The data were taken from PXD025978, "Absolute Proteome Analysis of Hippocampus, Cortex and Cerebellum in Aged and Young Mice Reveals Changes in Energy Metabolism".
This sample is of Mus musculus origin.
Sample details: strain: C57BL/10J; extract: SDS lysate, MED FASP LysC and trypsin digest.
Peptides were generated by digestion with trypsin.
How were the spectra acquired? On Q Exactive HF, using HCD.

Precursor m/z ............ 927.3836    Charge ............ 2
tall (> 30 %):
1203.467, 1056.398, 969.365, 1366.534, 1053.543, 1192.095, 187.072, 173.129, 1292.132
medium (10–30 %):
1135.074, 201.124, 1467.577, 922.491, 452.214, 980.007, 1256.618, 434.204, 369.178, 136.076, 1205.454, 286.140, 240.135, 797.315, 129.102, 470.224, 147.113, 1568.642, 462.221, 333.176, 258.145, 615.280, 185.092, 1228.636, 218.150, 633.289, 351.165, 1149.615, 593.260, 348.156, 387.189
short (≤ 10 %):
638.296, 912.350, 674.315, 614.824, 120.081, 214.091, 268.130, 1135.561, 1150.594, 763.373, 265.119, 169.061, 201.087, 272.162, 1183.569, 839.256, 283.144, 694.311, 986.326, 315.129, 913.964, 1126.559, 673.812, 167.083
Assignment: EGVTTYFSGDCTMEDAK
Reliability: 0.99
Next best: none in contention
Molecular formula: C77H116N18O31S2; Theoretical neutral mass: 1852.7495 Da; Intensity explained: 55%; Backbone bonds with an ion: 15 of 16; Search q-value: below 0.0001; Precursor neutral mass: 1852.753 Da; Stretches of unproven order: E1-G2
Assigned peaks: 120.081 Imm-F, 129.102 y1-H2O, 136.076 Imm-Y, 147.113 y1, 169.061 b2-H2O, 187.072 b2, 201.124 y2-NH3, 218.150 y2, 258.145 a3, 265.119 internal-TY, 268.130 b3-H2O, 286.140 b3, 333.176 y3, 369.178 b4-H2O, 387.189 b4, 462.221 y4, 470.224 b5-H2O, 593.260 y5, 633.289 b6-H2O, 694.311 y6, 797.315 y7, 912.350 y8, 969.365 y9, 1056.398 y10, 1203.467 y11, 1366.534 y12, 1467.577 y13, 1568.642 y14